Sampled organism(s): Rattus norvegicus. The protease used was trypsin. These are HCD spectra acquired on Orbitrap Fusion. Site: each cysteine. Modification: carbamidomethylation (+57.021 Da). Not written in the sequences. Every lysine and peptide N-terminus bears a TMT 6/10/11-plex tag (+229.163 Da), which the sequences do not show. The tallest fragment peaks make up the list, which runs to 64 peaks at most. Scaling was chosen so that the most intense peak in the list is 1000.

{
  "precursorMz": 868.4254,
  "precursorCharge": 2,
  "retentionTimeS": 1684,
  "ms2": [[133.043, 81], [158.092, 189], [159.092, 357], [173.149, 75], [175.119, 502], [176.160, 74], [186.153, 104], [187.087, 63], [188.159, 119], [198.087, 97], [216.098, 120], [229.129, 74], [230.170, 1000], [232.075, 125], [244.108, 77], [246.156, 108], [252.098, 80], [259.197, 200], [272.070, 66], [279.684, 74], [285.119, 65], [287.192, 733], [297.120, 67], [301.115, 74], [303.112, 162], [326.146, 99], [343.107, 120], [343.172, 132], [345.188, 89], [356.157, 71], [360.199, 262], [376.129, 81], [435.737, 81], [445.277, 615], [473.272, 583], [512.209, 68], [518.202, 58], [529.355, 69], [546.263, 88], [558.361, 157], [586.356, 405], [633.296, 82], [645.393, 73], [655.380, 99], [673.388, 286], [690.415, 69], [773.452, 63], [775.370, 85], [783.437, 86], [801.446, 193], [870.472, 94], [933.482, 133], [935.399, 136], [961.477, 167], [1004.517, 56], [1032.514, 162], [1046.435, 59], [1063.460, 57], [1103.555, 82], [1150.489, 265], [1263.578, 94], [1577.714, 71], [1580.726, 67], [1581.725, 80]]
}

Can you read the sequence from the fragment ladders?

Precursor m/z = 868.4254, charge = 2+, neutral mass = 1734.836 Da.

y ions, from the C-terminus, starting at water plus a proton (19.018):
y1 175.119: +156.101 = R
y2 246.156: +71.037 = A
y3 360.199: +114.043 = N
y(n) 546.263: +186.064 = a gap, perhaps W, or A + D, or E + G
y(n) 633.296: +87.033 = S
y(n) 775.370: +142.074 = tentatively A + A
y(n) 935.399: +160.029 = C(+57.02)
y(n) 1063.460: +128.061 = Q
y(n) 1150.489: +87.029 = S
y(n) 1263.578: +113.089 = L/I
Between the last y ion and the whole peptide (MH+): 472.27 = a gap, perhaps D + Q, or E + N, or G + W, after taking off the terminal +229.16

b ladder from the N-terminus, baseline proton = 1.007:
b1 287.192: +286.185 = G with the terminal +229.16
b2 473.272: +186.080 = W
b3 586.356: +113.084 = L/I
b4 673.388: +87.032 = S
b5 801.446: +128.058 = Q
b6 961.477: +160.031 = C(+57.02)
b7 1032.514: +71.037 = A
b8 1103.555: +71.041 = A

What the steps support is GWLSQCAAS(186.064 Da)NAR; they leave the rest open. Read L as L or I.

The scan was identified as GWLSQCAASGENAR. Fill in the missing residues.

- GE: calculated 186.064, observed 186.064
The whole peptide comes to 1734.831 Da, against 1734.836 measured.

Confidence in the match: secure
Ions assigned: y1 (175.119), y2 (246.156), y3 (360.199), y5 (546.263), y6 (633.296), y8 (775.370), y9 (935.399), y10 (1063.460), y11 (1150.489), y12 (1263.578), b1 (287.192), b2 (473.272), b3 (586.356), b4 (673.388), b5 (801.446), b6 (961.477), b7 (1032.514), b8 (1103.555), y1-NH3 (158.092), y2-NH3 (229.129), y3-NH3 (343.172), y10-NH3 (1046.435), b4-H2O (655.380), b5-H2O (783.437), a1 (259.197), a2 (445.277), a3 (558.361), a4 (645.393), a5 (773.452), a6 (933.482), a7 (1004.517), SQ-H2O internal (198.087), SQ internal (216.098), CA internal (232.075), GEN internal (301.115), CAA internal (303.112), SQC internal (376.129), immonium C(cam) (133.043), immonium W (159.092), cleaved tag (230.170)